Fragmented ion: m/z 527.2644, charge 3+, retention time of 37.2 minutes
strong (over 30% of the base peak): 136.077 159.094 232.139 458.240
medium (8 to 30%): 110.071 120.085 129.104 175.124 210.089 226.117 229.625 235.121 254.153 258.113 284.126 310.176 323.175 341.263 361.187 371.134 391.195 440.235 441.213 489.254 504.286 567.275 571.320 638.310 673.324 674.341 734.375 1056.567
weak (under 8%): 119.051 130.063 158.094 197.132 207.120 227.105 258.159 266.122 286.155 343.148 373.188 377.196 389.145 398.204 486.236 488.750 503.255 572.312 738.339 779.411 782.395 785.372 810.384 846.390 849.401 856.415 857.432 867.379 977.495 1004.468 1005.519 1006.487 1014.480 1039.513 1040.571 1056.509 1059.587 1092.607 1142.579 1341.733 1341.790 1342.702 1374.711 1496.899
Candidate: DSWVSTGLYLPEGR
Match confidence: 0.99
Modifications: none
Precursor error: +2.2 ppm
Matched intensity: 45%
Backbone bonds with an ion: 7 of 13
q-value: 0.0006
Source protein: TRPM8 channel-associated factor 3 (LOC100358868, G1SF28)
Protein positions: 533-546
Protein's organism: Oryctolagus cuniculus
Identified fragments: 458.24 [y4]; 136.08 [Imm-Y]; 232.14 [y2]; 159.09 [Imm-W]; 371.13 [b3-H2O]; 441.21 [y4-NH3]; 734.38 [y6]; 571.32 [y5]; 229.63 [y4++]; 361.19 [y3]; 284.13 [internal PEG]; 258.16 [internal WV-CO]; 389.15 [b3]; 227.11 [internal PE]; 1005.52 [y9]; 158.09 [y1-NH3]; 286.16 [internal WV]; 373.19 [internal SWV]; 846.39 [b8]

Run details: The sample comes from Oryctolagus cuniculus. Recorded for this sample: strain: paternal line R; material: seminal plasma; extract: 1D SDS-PAGE gel slices, in-gel trypsin digest. Digestion enzyme: trypsin. Acquisition instrument: TripleTOF 5600.